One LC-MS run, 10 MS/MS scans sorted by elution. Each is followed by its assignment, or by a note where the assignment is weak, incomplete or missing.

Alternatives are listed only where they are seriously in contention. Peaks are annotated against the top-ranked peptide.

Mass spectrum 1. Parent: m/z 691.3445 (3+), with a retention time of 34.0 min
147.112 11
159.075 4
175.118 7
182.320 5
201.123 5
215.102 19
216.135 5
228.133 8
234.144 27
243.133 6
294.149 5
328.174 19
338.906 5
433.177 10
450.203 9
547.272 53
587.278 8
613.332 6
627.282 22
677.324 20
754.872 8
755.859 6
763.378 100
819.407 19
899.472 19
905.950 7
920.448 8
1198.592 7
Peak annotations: y1 = 147.112, int(VD) = 215.102, y2-H2O = 216.135, y2 = 234.144, b3 = 328.174, y5 = 547.272, y11(2+) = 587.278, b14(2+) = 763.378, b8 = 899.472
Candidates: {"NGRPIFVDSNRPGDPSESK": "very likely"}
Elemental formula: C87H138N28O31
Bonds covered: 5 of 18
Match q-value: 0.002

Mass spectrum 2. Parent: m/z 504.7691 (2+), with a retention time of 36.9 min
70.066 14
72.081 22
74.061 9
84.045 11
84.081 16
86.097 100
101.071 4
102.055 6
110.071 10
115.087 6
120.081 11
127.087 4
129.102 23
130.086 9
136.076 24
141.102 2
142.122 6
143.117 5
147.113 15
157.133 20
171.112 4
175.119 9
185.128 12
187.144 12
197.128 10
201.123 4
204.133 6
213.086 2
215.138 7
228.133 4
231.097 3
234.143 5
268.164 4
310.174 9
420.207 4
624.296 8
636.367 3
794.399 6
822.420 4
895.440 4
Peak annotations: imm(V) = 72.081, imm(T) = 74.061, imm(E-H2O) = 84.045, imm(K-NH3) = 84.081, imm(L/I) = 86.097, imm(E) = 102.055, imm(F) = 120.081, y1-H2O = 129.102, y1-NH3 = 130.086, int(AV-CO) = 143.117, y1 = 147.113, int(AV) = 171.112, a2 = 187.144, b2-H2O = 197.128, b2 = 215.138, int(AVG) = 228.133, y2 = 234.143, b3-H2O = 268.164, y4 = 420.207, y6 = 624.296, y8 = 794.399, y9 = 895.440
Candidates: {"ITAVGFGESK": "very likely"}
Elemental formula: C45H73N11O15
Bonds covered: 6 of 9
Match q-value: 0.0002

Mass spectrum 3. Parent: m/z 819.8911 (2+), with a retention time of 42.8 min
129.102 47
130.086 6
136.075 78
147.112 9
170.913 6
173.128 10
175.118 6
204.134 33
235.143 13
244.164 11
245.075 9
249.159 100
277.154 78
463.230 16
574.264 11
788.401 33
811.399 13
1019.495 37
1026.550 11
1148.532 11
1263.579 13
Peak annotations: y1-H2O = 129.102, y1-NH3 = 130.086, imm(Y) = 136.075, y1 = 147.112, y2 = 204.134, int(DE) = 245.075, a2 = 249.159, b2 = 277.154, y4 = 463.230, y5-NH3 = 574.264, y11 = 1019.495, y12 = 1148.532
Candidates: {"IYVDEGGSGGIQC[+57.0215]VGK": "very likely"}
Elemental formula: C69H111N19O25S
Bonds covered: 6 of 15
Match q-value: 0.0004

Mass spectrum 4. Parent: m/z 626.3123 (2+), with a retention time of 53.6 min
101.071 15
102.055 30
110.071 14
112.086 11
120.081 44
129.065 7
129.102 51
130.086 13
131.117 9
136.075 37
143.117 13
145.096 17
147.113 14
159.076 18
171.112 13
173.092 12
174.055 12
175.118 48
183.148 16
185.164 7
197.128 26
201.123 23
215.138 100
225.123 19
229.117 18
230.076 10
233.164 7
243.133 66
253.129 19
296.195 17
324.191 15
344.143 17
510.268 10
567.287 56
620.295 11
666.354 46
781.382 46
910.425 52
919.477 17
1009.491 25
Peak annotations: a1 = 102.055, imm(R-NH3) = 112.086, imm(F) = 120.081, int(GT) = 159.076, y1 = 175.118, int(VE-CO) = 201.123, a2 = 215.138, b2-H2O = 225.123, int(VE) = 229.117, b2 = 243.133, b3-H2O = 324.191, int(VED) = 344.143, y4 = 510.268, y5 = 567.287, y6 = 666.354, y7 = 781.382, y8 = 910.425, y9 = 1009.491
Candidates: {"ELVEDVGTFSR": "near certain"}
Elemental formula: C54H86N14O20
Bonds covered: 7 of 10
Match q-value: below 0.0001

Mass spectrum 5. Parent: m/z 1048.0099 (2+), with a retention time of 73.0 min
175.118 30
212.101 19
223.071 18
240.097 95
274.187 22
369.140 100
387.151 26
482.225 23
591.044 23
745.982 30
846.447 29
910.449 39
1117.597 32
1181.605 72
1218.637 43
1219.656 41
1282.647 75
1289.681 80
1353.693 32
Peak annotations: y1 = 175.118, b2-H2O = 240.097, y2 = 274.187, b3-H2O = 369.140, b3 = 387.151, b4-H2O = 482.225, y8-CH4SO = 846.447, y8 = 910.449, y11-CH4SO = 1117.597, y11 = 1181.605, y12 = 1282.647, y13-CH4SO = 1289.681, y13 = 1353.693
Candidates: {"EQELNQATGTLGEM[+15.9949]FGVVR": "very likely"}
Elemental formula: C88H143N25O32S
Bonds covered: 7 of 18
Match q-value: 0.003

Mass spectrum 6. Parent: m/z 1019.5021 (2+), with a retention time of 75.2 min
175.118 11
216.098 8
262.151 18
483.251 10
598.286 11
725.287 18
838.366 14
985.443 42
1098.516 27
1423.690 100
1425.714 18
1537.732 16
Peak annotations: y1 = 175.118, int(SQ) = 216.098, y2 = 262.151, b5-H2O = 483.251, b6-NH3 = 598.286, y6 = 725.287, y7 = 838.366, y8 = 985.443, y9 = 1098.516, y12 = 1423.690, y13 = 1537.732
Candidates: {"LATSQNPEVLFITC[+57.0215]SDSR": "very likely"}
Elemental formula: C86H140N24O31S
Bonds covered: 8 of 17
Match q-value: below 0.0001

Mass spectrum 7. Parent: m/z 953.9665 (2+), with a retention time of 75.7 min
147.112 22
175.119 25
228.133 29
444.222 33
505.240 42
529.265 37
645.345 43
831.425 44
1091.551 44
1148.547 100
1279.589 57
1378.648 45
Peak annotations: y1 = 147.112, int(VGA) = 228.133, b6 = 529.265, y6 = 645.345, y8 = 831.425, y10 = 1091.551, y11 = 1148.547, y12 = 1279.589, y13 = 1378.648
Candidates: {"DSVGAVVMGPYADLQEGAK": "very likely"}
Elemental formula: C82H131N21O29S
Bonds covered: 7 of 18
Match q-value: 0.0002

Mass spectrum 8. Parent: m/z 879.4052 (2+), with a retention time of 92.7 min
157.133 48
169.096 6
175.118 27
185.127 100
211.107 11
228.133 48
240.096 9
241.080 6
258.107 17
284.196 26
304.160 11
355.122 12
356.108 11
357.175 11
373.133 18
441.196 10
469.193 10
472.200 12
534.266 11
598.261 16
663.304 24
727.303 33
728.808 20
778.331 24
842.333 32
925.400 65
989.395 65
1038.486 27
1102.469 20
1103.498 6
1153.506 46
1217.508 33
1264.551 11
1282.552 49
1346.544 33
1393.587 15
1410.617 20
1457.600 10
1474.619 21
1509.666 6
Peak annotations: a2 = 157.133, y1 = 175.118, b2 = 185.127, int(VQ) = 228.133, int(QE-H2O) = 240.096, int(QE) = 258.107, b3 = 284.196, y2 = 304.160, int(QED-H2O) = 355.122, int(VQE) = 357.175, int(QED) = 373.133, int(VQED) = 472.200, y4-CH4SO = 534.266, y4 = 598.261, y5-CH4SO = 663.304, y5 = 727.303, y11-H2O(2+) = 728.808, y12-H2O(2+) = 778.331, y6 = 842.333, y7-CH4SO = 925.400, y7 = 989.395, y8-CH4SO = 1038.486, y8 = 1102.469, y9-CH4SO = 1153.506, y9 = 1217.508, y10-CH4SO = 1282.552, y10 = 1346.544, y11 = 1474.619, y12-CH4SO = 1509.666
Candidates: {"ALVQEDIFDEFM[+15.9949]ER": "near certain"}
Elemental formula: C77H116N18O27S
Bonds covered: 11 of 13
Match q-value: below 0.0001

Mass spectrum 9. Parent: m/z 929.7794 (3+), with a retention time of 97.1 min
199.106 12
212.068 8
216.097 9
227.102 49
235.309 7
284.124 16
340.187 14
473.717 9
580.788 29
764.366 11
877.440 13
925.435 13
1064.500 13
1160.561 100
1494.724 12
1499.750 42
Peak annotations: int(PE-CO) = 199.106, int(SQ) = 216.097, int(PE) = 227.102, int(PAD) = 284.124, int(LPE) = 340.187, y10(2+) = 580.788, y6 = 764.366, y7 = 877.440, y10 = 1160.561, y13 = 1499.750
Candidates: {"FSQQQGGNVDNLPELPADLFQENAR": "toss-up"}

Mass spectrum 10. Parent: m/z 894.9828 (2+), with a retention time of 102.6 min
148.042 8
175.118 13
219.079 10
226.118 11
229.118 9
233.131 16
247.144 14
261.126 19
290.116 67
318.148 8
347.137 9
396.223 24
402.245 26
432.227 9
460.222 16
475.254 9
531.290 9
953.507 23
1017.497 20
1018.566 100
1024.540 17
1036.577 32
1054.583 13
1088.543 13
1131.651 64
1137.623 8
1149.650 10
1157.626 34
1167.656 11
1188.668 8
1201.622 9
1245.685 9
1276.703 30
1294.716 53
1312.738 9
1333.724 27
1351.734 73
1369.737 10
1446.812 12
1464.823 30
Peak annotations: y1 = 175.118, b2 = 247.144, b4 = 475.254, y9-CH4SO = 953.507, y9 = 1017.497, y10-CH4SO = 1024.540, y10 = 1088.543, y11-CH4SO = 1137.623, y11 = 1201.622
Candidates: {"FVVELIAPIAM[+15.9949]DEGLR": "very likely"}
Elemental formula: C81H133N19O24S
Bonds covered: 6 of 15
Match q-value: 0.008

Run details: Peptides were generated by digestion with trypsin. Instrument | Q Exactive.